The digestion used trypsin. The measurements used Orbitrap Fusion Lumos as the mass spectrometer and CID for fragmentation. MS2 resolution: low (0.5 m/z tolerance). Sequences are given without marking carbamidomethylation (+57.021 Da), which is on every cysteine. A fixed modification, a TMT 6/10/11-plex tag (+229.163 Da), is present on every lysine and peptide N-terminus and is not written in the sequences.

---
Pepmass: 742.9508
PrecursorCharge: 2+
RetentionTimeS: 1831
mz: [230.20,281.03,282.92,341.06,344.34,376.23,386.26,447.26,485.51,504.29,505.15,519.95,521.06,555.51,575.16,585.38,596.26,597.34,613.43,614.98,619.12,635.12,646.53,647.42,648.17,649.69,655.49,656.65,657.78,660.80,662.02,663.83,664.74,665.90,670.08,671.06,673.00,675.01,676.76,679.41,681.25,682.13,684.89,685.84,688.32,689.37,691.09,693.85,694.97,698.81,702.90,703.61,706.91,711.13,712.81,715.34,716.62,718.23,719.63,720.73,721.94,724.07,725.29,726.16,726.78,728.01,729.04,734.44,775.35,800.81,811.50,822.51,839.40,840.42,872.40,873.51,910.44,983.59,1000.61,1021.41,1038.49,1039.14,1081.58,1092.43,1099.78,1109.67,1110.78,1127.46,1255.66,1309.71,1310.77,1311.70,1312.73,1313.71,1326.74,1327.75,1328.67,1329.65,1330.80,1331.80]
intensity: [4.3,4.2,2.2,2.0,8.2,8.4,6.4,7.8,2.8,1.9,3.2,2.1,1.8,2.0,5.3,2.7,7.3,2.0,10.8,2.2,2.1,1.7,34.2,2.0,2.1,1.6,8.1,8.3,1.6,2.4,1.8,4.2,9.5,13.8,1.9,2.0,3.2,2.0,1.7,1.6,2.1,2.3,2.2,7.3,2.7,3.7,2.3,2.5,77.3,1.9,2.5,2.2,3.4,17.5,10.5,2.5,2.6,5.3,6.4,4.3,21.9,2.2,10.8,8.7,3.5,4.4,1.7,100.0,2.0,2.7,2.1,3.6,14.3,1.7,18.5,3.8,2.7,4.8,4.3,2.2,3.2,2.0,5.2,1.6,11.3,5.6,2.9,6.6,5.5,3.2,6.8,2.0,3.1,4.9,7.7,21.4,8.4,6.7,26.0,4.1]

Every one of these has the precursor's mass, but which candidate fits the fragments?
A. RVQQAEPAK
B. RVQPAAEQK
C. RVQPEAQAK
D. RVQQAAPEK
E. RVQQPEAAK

C: RVQPEAQAK.

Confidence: very high, 99%
Peak identities: 376.23 is y1; 386.26 is b1; 447.26 is y2; 585.38 is a3; 596.26 is b3-NH3; 597.34 is b3-NH3 M+1; 613.43 is b3; 646.53 is y4; 647.42 is y4 M+1; 775.35 is y5; 811.50 is a5; 822.51 is b5-NH3; 839.40 is b5; 840.42 is b5 M+1; 872.40 is y6; 873.51 is y6 M+1; 910.44 is b6; 983.59 is y7-NH3; 1000.61 is y7; 1038.49 is b7; 1099.78 is y8; 1109.67 is b8; 1110.78 is b8 M+1